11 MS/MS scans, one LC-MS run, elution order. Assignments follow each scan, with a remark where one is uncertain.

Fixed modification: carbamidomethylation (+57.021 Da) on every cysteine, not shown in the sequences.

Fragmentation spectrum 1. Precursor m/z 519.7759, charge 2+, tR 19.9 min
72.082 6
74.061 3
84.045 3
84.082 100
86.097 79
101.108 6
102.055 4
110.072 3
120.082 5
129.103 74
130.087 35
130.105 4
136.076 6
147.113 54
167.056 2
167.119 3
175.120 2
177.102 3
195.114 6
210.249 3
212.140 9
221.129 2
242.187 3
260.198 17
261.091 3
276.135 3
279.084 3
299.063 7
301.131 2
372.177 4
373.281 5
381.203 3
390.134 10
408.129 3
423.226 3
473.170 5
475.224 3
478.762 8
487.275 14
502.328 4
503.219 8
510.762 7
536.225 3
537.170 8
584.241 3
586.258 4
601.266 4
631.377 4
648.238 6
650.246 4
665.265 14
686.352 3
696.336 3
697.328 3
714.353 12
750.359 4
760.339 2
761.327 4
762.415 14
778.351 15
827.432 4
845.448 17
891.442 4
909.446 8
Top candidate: KM(ox)MEEIIK picked at isotope +1 (confidence 0.98)
Theoretical neutral mass: 1036.5297 Da
Residues the ladder does not order: none
What each peak is: {"84.045": "immonium E-H2O", "84.082": "immonium K-NH3", "86.097": "immonium L/I", "101.108": "a1", "102.055": "immonium E", "129.103": "y1-H2O", "130.087": "y1-NH3", "130.105": "y1-H2O 13C", "147.113": "y1", "212.140": "b2-CH4SO", "242.187": "y2-H2O", "260.198": "y2", "261.091": "internal-ME", "276.135": "b2", "279.084": "internal-M(ox)M", "372.177": "internal-EEI", "373.281": "y3", "390.134": "internal-MEE", "408.129": "internal-M(ox)ME", "487.275": "parent-CH4SO²⁺", "502.328": "y4", "503.219": "internal-MEEI", "510.762": "parent-NH3²⁺", "536.225": "b4", "537.170": "internal-M(ox)MEE", "601.266": "b5-CH4SO", "631.377": "y5", "648.238": "b5-NH3", "665.265": "b5", "714.353": "b6-CH4SO", "750.359": "a6", "760.339": "b6-H2O", "761.327": "b6-NH3", "762.415": "y6", "778.351": "b6", "827.432": "b7-CH4SO", "845.448": "y7-CH4SO", "891.442": "b7", "909.446": "y7"}

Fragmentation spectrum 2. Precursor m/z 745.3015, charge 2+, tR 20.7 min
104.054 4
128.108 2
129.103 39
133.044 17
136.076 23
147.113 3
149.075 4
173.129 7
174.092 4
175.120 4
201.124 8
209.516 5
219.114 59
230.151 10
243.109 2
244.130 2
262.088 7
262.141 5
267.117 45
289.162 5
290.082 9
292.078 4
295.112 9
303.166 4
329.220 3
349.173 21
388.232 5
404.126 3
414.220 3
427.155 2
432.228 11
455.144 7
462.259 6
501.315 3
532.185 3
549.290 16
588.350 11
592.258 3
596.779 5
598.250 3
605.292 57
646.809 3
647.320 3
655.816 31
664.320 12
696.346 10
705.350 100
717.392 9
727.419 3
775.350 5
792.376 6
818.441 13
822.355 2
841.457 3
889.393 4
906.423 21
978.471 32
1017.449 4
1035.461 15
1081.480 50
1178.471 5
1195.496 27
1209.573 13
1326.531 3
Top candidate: YMCENQDSISS(fo)K (confidence 0.90)
Theoretical neutral mass: 1488.5861 Da
Precursor mass error: +1.6 ppm
Residues the ladder does not order: none
What each peak is: {"104.054": "immonium M", "129.103": "y1-H2O", "133.044": "immonium C(cam)", "136.076": "immonium Y", "147.113": "y1", "244.130": "y2-H2O", "262.141": "y2", "267.117": "a2", "295.112": "b2", "349.173": "y3", "404.126": "internal-CEN", "455.144": "b3", "462.259": "y4", "532.185": "internal-CENQ", "549.290": "y5", "598.250": "y10²⁺", "664.320": "y6", "775.350": "y7-NH3", "792.376": "y7", "889.393": "y8-NH3", "906.423": "y8", "1017.449": "y9-H2O", "1035.461": "y9", "1178.471": "y10-NH3", "1195.496": "y10", "1326.531": "y11"}

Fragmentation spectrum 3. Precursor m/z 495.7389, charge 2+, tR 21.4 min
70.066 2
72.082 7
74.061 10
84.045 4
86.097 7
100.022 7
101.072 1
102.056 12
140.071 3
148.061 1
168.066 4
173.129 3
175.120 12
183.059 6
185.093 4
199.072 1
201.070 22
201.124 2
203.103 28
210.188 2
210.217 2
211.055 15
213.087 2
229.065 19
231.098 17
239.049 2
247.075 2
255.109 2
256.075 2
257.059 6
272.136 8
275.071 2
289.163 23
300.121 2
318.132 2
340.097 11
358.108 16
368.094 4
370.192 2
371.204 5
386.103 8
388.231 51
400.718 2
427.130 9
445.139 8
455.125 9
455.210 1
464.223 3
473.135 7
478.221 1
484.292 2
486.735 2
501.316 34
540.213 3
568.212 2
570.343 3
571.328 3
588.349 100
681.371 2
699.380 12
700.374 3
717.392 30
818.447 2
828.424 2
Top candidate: (+26)-GDM(ox)GIKGDR (confidence 0.70)
What each peak is: {"84.045": "b1", "86.097": "immonium L/I", "175.120": "y1", "199.072": "b2", "272.136": "y2-H2O", "486.735": "parent-H2O²⁺", "570.343": "y5-H2O", "571.328": "y5-NH3", "588.349": "y5"}

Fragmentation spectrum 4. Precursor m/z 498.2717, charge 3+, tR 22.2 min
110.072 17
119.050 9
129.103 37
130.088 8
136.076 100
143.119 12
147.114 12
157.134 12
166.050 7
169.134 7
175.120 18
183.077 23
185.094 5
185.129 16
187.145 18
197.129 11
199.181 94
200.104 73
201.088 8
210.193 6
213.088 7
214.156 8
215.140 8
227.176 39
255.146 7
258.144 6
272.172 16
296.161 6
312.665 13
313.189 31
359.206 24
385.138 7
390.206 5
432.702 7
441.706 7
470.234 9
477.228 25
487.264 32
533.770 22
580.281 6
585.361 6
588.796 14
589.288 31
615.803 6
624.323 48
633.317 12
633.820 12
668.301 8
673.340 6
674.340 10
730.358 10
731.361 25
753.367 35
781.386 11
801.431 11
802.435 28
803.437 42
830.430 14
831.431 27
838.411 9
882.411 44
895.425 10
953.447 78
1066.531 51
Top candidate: ILAQLAEEHQSPR picked at isotope +1 (confidence 0.99)
Theoretical neutral mass: 1490.7841 Da
Residues the ladder does not order: A3-Q4
What each peak is: {"110.072": "immonium H", "157.134": "internal-LA-CO", "175.120": "y1", "183.077": "internal-AE-H2O", "185.094": "internal-SP", "185.129": "internal-LA", "199.181": "a2", "200.104": "internal-AQ", "201.088": "internal-AE", "227.176": "b2", "255.146": "y2-NH3", "272.172": "y2", "312.665": "y5²⁺", "313.189": "internal-LAQ", "359.206": "y3", "432.702": "y7-H2O²⁺", "441.706": "y7²⁺", "470.234": "y4-NH3", "477.228": "y8²⁺", "487.264": "y4", "533.770": "y9²⁺", "588.796": "y10-H2O²⁺", "589.288": "y10-NH3²⁺", "624.323": "y5", "633.317": "y11²⁺", "633.820": "y11²⁺ 13C", "753.367": "y6", "882.411": "y7", "953.447": "y8", "1066.531": "y9"}

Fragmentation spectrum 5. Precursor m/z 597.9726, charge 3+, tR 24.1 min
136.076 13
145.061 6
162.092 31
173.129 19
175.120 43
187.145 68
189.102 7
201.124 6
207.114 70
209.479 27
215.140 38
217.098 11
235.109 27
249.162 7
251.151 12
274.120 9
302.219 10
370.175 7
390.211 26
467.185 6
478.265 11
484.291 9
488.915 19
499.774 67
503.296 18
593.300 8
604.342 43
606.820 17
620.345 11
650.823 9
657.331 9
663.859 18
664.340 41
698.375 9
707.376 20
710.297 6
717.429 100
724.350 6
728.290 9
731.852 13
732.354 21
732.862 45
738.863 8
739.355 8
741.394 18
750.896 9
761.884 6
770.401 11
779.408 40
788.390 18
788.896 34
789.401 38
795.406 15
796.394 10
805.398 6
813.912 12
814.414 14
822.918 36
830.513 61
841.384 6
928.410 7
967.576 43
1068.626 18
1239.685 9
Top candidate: FSGSSSGNTHLLTISGAR (confidence 0.75)
What each peak is: {"145.061": "internal-SG", "173.129": "internal-IS-CO", "175.120": "y1", "187.145": "internal-LT-CO", "201.124": "internal-IS", "207.114": "a2", "215.140": "internal-LT", "217.098": "b2-H2O", "235.109": "b2", "251.151": "internal-HL", "274.120": "b3-H2O", "390.211": "y4", "484.291": "y9²⁺", "503.296": "y5", "604.342": "y6", "620.345": "y12²⁺", "663.859": "y13²⁺", "698.375": "y14-H2O²⁺", "707.376": "y14²⁺", "717.429": "y7", "750.896": "y15²⁺", "770.401": "y16-H2O²⁺", "779.408": "y16²⁺", "813.912": "y17-H2O²⁺", "814.414": "y17-NH3²⁺", "822.918": "y17²⁺", "830.513": "y8", "967.576": "y9", "1068.626": "y10", "1239.685": "y12"}

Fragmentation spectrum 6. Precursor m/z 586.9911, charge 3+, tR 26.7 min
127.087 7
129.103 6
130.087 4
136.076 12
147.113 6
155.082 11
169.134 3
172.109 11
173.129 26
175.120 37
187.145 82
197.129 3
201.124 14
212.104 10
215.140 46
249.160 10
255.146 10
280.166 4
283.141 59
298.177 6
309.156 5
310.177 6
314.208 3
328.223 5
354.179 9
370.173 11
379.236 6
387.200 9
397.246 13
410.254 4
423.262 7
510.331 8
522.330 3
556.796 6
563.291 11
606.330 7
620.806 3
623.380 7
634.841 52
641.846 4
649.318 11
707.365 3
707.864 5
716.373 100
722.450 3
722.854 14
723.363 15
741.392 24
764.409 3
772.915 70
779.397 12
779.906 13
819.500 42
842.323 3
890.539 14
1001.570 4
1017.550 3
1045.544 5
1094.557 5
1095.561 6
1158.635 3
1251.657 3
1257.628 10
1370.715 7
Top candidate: TLIYGVNTRPSGIPDR (confidence 0.75)
What each peak is: {"136.076": "immonium Y", "175.120": "y1", "187.145": "a2", "197.129": "b2-H2O", "215.140": "b2", "328.223": "b3", "370.173": "y3-NH3", "387.200": "y3", "556.796": "y10²⁺", "606.330": "y11²⁺", "634.841": "y12²⁺", "707.365": "y13-H2O²⁺", "707.864": "y13-NH3²⁺", "716.373": "y13²⁺", "741.392": "y7", "764.409": "y14-NH3²⁺", "772.915": "y14²⁺", "1095.561": "y10-NH3", "1251.657": "y12-NH3"}

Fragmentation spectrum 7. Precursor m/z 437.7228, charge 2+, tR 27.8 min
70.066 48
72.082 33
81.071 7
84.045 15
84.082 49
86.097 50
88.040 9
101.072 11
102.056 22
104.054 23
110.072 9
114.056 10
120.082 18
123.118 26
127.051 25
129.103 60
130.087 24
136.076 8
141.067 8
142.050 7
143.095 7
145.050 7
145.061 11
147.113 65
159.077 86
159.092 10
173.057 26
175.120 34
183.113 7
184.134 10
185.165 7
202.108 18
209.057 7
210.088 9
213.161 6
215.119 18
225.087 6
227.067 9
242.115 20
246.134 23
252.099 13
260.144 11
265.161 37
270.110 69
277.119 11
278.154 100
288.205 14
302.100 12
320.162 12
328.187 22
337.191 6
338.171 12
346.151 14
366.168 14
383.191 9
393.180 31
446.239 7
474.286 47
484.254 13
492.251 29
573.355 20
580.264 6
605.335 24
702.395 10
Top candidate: (+26)-DQLVDMK (confidence 0.85)
Theoretical neutral mass: 873.4266 Da
Precursor mass error: +5.1 ppm
Residues the ladder does not order: none
What each peak is: {"72.082": "immonium V", "84.045": "immonium Q-NH3", "84.082": "immonium K-NH3", "86.097": "immonium L/I", "88.040": "immonium D", "101.072": "immonium Q", "104.054": "immonium M", "114.056": "a1", "129.103": "y1-H2O", "130.087": "y1-NH3", "142.050": "b1", "147.113": "y1", "242.115": "a2", "252.099": "b2-H2O", "260.144": "y2-H2O", "270.110": "b2", "278.154": "y2", "328.187": "internal-LVD", "366.168": "b3-NH3", "383.191": "b3", "393.180": "y3", "492.251": "y4", "580.264": "b5-NH3", "605.335": "y5"}

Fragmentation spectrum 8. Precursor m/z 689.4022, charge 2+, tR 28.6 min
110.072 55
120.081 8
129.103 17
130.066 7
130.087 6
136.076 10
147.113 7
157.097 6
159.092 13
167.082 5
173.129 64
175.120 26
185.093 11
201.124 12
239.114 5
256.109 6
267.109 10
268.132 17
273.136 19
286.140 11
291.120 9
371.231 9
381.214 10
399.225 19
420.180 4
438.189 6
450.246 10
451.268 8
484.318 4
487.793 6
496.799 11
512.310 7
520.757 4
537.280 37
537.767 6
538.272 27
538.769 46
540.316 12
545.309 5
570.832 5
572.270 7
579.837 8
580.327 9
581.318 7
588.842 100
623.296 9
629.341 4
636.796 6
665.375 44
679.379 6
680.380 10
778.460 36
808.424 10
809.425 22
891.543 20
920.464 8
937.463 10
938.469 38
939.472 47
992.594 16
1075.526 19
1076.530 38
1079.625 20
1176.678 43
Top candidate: SLPSTLIKSFQR picked at isotope +1 (confidence 0.99)
Theoretical neutral mass: 1375.7823 Da
Residues the ladder does not order: S1-L2, F10-Q11
What each peak is: {"120.081": "immonium F", "157.097": "internal-PS-CO", "167.082": "internal-PS-H2O", "173.129": "a2", "175.120": "y1", "185.093": "internal-PS", "201.124": "b2", "268.132": "internal-PST-H2O", "286.140": "internal-PST", "399.225": "internal-LPST", "450.246": "y3", "487.793": "y8-H2O²⁺", "496.799": "y8²⁺", "512.310": "internal-PSTLI", "537.280": "y4", "540.316": "y9²⁺", "579.837": "y10-H2O²⁺", "580.327": "y10-NH3²⁺", "588.842": "y10²⁺", "665.375": "y5", "778.460": "y6", "891.543": "y7", "992.594": "y8", "1079.625": "y9", "1176.678": "y10"}

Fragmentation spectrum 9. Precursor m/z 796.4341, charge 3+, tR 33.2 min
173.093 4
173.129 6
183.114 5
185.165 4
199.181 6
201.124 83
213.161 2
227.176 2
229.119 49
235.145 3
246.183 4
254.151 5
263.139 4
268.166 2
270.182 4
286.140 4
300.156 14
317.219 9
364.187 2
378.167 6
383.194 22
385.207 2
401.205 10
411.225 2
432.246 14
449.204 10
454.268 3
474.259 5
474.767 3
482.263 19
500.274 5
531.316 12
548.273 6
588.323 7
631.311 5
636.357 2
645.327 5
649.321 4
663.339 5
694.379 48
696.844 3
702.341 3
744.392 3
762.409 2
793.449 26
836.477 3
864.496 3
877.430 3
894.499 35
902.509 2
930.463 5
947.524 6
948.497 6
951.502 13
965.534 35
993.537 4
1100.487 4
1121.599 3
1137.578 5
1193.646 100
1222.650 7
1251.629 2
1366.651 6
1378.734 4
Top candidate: none found

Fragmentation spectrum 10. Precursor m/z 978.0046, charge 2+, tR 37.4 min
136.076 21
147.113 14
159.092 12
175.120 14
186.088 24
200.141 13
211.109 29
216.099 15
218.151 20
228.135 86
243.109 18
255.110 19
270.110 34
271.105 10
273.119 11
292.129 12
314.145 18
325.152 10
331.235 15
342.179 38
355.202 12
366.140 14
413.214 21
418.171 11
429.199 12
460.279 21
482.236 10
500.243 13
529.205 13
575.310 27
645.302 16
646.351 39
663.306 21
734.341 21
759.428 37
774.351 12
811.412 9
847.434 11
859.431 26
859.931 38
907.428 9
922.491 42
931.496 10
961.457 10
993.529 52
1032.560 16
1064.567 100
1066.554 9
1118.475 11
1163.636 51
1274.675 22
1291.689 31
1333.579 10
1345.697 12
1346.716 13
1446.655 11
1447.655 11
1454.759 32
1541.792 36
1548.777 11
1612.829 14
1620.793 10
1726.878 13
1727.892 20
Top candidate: RSGGSRAHLAVAGAANM(ox)SPK picked at isotope +1 (confidence 0.45)
What each peak is: {"147.113": "y1", "228.135": "internal-VAG", "314.145": "internal-GAAN", "645.302": "y6-H2O", "646.351": "b14²⁺", "663.306": "y6", "734.341": "y7", "774.351": "y8-NH3", "847.434": "y18-NH3²⁺", "922.491": "b9", "993.529": "b10", "1163.636": "b12", "1274.675": "b14-NH3", "1291.689": "b14", "1345.697": "b15-NH3"}

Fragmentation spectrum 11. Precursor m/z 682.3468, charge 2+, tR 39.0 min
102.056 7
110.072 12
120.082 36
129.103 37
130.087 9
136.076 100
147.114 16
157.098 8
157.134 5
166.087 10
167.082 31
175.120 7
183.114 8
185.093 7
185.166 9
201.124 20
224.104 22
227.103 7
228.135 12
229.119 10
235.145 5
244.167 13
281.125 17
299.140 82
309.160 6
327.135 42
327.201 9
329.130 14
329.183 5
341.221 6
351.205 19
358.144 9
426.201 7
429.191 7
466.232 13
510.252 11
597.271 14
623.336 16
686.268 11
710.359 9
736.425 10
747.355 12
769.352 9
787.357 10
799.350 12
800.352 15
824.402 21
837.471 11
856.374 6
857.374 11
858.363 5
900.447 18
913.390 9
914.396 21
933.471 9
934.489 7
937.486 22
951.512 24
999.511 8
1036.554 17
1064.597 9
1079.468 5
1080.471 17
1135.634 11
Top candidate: YYVINLMDGFK picked at isotope +1 (confidence 0.99)
Theoretical neutral mass: 1361.6690 Da
Residues the ladder does not order: G9-F10
What each peak is: {"120.082": "immonium F", "129.103": "y1-H2O", "130.087": "y1-NH3", "136.076": "immonium Y", "147.114": "y1", "228.135": "internal-IN", "299.140": "y5²⁺", "327.135": "b2", "341.221": "internal-INL", "351.205": "y3", "426.201": "b3", "466.232": "y4", "597.271": "y5", "710.359": "y6", "824.402": "y7", "937.486": "y8", "1036.554": "y9"}

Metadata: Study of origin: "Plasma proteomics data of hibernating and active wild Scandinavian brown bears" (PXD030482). The sample derives from Ursus arctos arctos. Experimental condition: material: blood plasma (EDTA); extract: 50K MWCO filter permeate. The proteins had been digested by trypsin. Spectra were acquired by HCD fragmentation; the instrument was Q Exactive HF.